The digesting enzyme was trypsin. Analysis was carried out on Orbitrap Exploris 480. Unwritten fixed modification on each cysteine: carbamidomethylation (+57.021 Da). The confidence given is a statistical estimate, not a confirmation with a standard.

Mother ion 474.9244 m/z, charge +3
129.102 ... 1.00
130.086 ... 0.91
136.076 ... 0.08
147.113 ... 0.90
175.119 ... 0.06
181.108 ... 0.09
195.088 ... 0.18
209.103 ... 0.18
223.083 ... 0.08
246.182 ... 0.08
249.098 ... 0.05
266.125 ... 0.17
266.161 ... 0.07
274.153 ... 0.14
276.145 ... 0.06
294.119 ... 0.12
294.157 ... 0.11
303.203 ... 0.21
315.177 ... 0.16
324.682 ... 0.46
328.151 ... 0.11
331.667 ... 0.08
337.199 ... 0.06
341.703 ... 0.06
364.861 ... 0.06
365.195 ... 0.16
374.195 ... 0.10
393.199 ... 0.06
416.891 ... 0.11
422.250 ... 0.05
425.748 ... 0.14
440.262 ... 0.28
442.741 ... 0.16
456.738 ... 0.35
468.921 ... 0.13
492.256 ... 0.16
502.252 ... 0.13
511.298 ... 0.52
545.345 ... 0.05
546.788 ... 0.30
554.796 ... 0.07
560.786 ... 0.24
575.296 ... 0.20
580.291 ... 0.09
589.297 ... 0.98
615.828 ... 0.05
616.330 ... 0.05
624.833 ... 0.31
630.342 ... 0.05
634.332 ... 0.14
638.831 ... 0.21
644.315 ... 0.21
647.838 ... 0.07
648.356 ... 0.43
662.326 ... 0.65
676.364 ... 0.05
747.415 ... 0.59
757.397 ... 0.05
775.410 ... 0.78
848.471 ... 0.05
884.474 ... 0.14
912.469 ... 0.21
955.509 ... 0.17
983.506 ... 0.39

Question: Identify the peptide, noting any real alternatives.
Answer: ASRPYSIHAHGVK, 0.99

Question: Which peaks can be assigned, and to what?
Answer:
mz,ion
129.102,y1-H2O
589.297,b11(2+)
130.086,y1-NH3
147.113,y1
775.410,b7
662.326,b6
747.415,a7
511.298,y5
324.682,y6(2+)
648.356,y6
983.506,b9
456.738,b8(2+)
440.262,y4
560.786,b10(2+)
638.831,b12(2+)
644.315,b6-H2O
912.469,b8
303.203,y3
575.296,b5
195.088,internal HG
209.103,internal HA
266.125,internal AHG
955.509,a9
315.177,b3
492.256,b9(2+)
365.195,internal AHGV
884.474,a8
634.332,a6
468.921,precursor-H2O(3+)
294.157,internal HGV
580.291,b11-H2O(2+)
181.108,internal HA-CO
246.182,y2
136.076,imm Y
331.667,b6(2+)
554.796,y10(2+)
676.364,y12(2+)
422.250,y4-H2O
848.471,y8
757.397,b7-H2O

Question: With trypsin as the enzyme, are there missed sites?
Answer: Missed sites: 0.

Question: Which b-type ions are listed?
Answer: b3, b5, b6, b7, b8, b9, b10, b11 and b12.